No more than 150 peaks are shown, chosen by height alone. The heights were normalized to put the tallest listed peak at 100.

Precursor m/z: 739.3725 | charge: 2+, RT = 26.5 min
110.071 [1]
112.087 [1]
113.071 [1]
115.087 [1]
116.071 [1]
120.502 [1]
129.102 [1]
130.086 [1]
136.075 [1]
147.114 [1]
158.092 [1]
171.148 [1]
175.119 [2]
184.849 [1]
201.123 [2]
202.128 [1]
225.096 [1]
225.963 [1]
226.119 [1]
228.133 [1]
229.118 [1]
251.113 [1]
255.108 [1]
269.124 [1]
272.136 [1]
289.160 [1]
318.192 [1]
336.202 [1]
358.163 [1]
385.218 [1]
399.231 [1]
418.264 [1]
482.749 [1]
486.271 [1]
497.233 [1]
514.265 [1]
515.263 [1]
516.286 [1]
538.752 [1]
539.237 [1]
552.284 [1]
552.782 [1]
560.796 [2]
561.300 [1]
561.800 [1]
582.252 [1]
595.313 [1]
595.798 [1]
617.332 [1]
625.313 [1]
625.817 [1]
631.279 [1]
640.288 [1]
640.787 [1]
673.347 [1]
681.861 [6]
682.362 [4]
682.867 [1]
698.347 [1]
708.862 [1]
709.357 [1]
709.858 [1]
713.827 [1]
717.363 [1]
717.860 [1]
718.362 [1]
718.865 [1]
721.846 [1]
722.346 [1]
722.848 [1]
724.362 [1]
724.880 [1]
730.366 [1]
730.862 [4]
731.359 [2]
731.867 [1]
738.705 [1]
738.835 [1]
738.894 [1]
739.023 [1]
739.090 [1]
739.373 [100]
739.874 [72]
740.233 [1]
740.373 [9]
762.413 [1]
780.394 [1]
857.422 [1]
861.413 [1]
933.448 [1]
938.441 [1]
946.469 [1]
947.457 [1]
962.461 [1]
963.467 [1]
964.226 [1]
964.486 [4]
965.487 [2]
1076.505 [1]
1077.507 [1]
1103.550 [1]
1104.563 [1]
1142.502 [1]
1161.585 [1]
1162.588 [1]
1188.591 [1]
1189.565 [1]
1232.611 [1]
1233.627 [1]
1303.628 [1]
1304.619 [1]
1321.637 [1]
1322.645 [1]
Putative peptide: DIERPSYTNLNR
Assignment confidence: firm
Mods: none
Molecular formula: C62H100N20O22
Calculated mass: 1476.7321 Da
Precursor error: -1.1 ppm
Share of listed intensity explained: 93%
Backbone bonds with an ion: 10 of 11
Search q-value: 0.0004
Neutral mass: 1476.730 Da
Specificity: one end was not made by the enzyme
Peak identities: 739.373 is prec^2, 739.874 is prec^2 isotope, 740.373 is prec^2 2nd isotope, 681.861 is y_11^2, 730.862 is prec-17^2, 682.362 is y_11^2 isotope, 964.486 is y_8, 731.359 is prec-17^2 isotope, 560.796 is y_9^2, 175.119 is y_1, 965.487 is y_8 isotope, 201.123 is a_2, 514.265 is b_4, 730.366 is prec-18^2, 1303.628 is b_11, 1076.505 is b_9, 561.300 is y_9^2 isotope, 229.118 is b_2, 1189.565 is b_10, 272.136 is y_2-17, 625.313 is y_10^2, 552.284 is y_9-17^2, 682.867 is y_11^2 2nd isotope, 1232.611 is y_10-17, 1077.507 is b_9 isotope, 731.867 is prec-17^2 2nd isotope, 861.413 is b_7, 1103.550 is y_9-17, 947.457 is y_8-17, 482.749 is y_8^2, 673.347 is y_11-17^2, 1161.585 is a_10, 112.087 is R-17 immonium, 625.817 is y_10^2 isotope, 617.332 is y_5, 780.394 is y_6, 136.075 is Y immonium, 698.347 is b_6, 358.163 is b_3, 497.233 is b_4-17, 289.160 is y_2, 962.461 is b_8, 385.218 is y_3-17, 1162.588 is a_10 isotope, 158.092 is y_1-17, 516.286 is y_4, 538.752 is b_9^2, 946.469 is y_8-18, 561.800 is y_9^2 2nd isotope, 552.782 is y_9-17^2 isotope, 202.128 is a_2 isotope, 228.133 is int. NL

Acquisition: Organism(s): Scophthalmus maximus. The peptides result from digestion with trypsin. These are HCD spectra acquired on Q Exactive HF.